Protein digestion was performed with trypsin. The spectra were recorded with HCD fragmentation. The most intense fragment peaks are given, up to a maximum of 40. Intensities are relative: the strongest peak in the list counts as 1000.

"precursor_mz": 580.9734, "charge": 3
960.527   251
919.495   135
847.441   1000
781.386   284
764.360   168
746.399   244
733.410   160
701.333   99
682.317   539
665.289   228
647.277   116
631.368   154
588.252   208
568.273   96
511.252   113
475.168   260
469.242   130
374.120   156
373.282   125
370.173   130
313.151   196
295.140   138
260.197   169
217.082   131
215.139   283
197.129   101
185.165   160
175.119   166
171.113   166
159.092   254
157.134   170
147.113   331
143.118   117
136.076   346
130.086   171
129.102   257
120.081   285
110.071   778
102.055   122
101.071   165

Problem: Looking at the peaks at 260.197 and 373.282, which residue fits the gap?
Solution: Between the peaks lies a gap of 113.085, matching leucine or isoleucine (L/I), for which the residue mass is 113.084.

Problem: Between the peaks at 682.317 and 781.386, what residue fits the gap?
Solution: The distance between the peaks is 99.069, which fits the residue mass of valine (V), 99.068.

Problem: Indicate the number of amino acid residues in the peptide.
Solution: Its length is 16 residues.

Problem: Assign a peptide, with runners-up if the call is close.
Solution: PTNPTGNVITDEELLK
Estimated probability: 0.99

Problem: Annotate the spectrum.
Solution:
- 102.06: immonium E
- 129.10: y1-H2O
- 130.09: y1-NH3
- 147.11: y1
- 171.11: a2
- 197.13: int(IT-H2O)
- 215.14: int(IT)
- 217.08: int(TD)
- 260.20: y2
- 295.14: b3-H2O
- 313.15: b3
- 370.17: int(NPTG)
- 373.28: y3
- 374.12: int(DEE)
- 469.24: int(PTGNV)
- 475.17: int(TDEE)
- 511.25: b5
- 568.27: b6
- 631.37: y5
- 665.29: b7-NH3
- 682.32: b7
- 746.40: y6
- 764.36: b8-NH3
- 781.39: b8
- 847.44: y7
- 960.53: y8